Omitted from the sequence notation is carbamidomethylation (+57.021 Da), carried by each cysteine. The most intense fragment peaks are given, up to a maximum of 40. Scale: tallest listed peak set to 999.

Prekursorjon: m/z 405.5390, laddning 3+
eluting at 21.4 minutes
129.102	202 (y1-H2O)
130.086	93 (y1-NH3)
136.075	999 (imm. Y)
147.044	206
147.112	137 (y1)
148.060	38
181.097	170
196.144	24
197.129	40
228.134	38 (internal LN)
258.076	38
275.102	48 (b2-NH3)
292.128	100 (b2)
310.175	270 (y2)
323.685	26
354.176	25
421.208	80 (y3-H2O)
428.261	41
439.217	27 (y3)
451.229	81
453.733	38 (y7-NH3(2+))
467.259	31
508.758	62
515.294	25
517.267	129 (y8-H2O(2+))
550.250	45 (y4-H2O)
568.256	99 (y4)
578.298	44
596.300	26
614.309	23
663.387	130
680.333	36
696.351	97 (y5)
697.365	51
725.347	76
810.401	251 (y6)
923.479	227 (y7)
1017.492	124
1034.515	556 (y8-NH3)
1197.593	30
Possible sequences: {"YQLNKEEYK": 0.99}
Modified residues: none; Calculated mass: 1213.5979 Da; Precursor error: -2.2 ppm; Backbone bonds with an ion: 7 of 8; Protein: High molecular weight rhoptry protein 3 (RhopH3, Q8I395); Residues: 178-186; Stretches of unproven order: Y1-Q2

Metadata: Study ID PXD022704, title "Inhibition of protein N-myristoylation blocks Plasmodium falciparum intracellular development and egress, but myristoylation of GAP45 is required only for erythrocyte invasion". Sample species: Plasmodium falciparum 3D7. Sample details: strain: 3D7; material: schizont-stage parasites (saponin-lysed infected erythrocytes); treatment: vehicle (DMSO); time: 11 hours labelling, 34 to 45 hours post-invasion; medium: RPMI 1640 with Albumax II; extract: YnMyr-labelled proteins, neutravidin enriched. Digested with trypsin. The peptides were measured on Q Exactive.